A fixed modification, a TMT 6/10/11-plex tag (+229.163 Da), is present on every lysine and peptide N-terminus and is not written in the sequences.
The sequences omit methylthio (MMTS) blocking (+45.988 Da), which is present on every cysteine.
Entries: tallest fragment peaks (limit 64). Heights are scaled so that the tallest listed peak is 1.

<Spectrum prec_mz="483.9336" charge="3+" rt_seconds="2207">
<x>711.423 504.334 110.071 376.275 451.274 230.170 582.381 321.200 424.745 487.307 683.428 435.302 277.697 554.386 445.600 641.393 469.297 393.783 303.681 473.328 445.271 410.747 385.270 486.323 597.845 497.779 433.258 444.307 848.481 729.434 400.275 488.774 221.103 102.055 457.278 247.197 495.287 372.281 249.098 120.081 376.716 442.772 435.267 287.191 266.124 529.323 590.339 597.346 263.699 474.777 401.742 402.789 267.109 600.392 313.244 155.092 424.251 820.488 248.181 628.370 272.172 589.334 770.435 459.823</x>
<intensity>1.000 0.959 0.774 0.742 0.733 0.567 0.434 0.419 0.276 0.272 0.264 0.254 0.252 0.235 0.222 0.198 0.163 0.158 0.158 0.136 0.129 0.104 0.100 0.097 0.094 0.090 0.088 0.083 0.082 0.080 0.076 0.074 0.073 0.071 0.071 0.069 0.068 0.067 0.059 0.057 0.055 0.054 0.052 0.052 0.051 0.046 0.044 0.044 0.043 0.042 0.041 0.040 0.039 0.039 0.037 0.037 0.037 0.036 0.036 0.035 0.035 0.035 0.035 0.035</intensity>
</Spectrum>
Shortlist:
1. GLS[Phospho]LEHQK, probability 99%
Precursor error: -0.3 ppm
Explained intensity: 68%
Bonds covered: 6 of 7
Protein match: Protein MTSS 2 (Mtss2, Q6P9S0)
Position in protein: 417-424
Protein's organism: Mus musculus
Residues whose order the peaks leave open: S3-L4
Peak labels: [(102.055, "Imm-E"), (110.071, "Imm-H"), (230.170, "cleaved tag"), (249.098, "int(EH-H2O)"), (266.124, "int(HQ)"), (267.109, "int(EH)"), (287.191, "b1"), (321.200, "y3++"), (372.281, "a2"), (376.275, "y1"), (376.716, "y4-H2O++"), (400.275, "b2"), (424.745, "b6-H3PO4++"), (433.258, "y5-H2O++"), (451.274, "precursor-H3PO4+++"), (469.297, "b3-H3PO4"), (486.323, "y2-H2O"), (487.307, "y2-NH3"), (488.774, "b7-H3PO4++"), (504.334, "y2"), (582.381, "b4-H3PO4"), (641.393, "y3"), (711.423, "b5-H3PO4"), (770.435, "y4"), (848.481, "b6-H3PO4")]

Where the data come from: Biological source: Mus musculus. Recorded for this sample: strain: C57BL/6J; material: quadriceps muscle; extract: TiO2 phosphopeptide enrichment (acetyl-lysine flow-through); sex: male; mixed groups: young, aged, aged + Corylin, pooled reference. Cleavage enzyme: trypsin. Spectrometer: Orbitrap Fusion Lumos.